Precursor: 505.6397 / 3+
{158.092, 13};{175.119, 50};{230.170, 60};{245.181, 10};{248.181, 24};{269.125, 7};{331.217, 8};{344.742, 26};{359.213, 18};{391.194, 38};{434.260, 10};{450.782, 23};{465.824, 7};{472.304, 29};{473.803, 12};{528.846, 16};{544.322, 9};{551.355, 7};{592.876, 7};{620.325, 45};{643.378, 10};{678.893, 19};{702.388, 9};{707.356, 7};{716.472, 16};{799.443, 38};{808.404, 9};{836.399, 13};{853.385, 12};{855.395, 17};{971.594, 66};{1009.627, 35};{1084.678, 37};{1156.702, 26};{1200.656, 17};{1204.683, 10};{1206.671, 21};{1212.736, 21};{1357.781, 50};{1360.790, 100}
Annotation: [(175.119, "y1 +R"), (544.322, "y4 +IQQ"), (702.388, "y6 +SA"), (799.443, "y7 +P"), (1156.702, "y8 +K(tmt)"), (359.213, "b1 +(tmt)-E"), (716.472, "b2 +K(tmt)"), (450.782, "b4 2+ +PS"), (971.594, "b5 +A"), (1084.678, "b6 +I"), (1212.736, "b7 +Q"), (158.092, "y1-NH3"), (331.217, "a1"), (230.170, "whole tag")]
Possible peptides:
1. (tmt)-EK(tmt)PSAIQQR (prob. 0.99)
PTMs: a TMT 6/10/11-plex tag on the N-terminus and a TMT 6/10/11-plex tag on K2
Chemical formula: C60[13C]8H117N17[15N]2O19
Calculated monoisotopic mass: 1513.8982 Da
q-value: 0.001
Observed mass: 1513.897 Da
Order not fixed by the main ion series: none

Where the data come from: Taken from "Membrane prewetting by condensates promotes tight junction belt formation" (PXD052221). Sample source (organism): Canis lupus familiaris. The sample: strain: MDCK-II. Digestion enzyme: trypsin. Instrument = Orbitrap Fusion Lumos.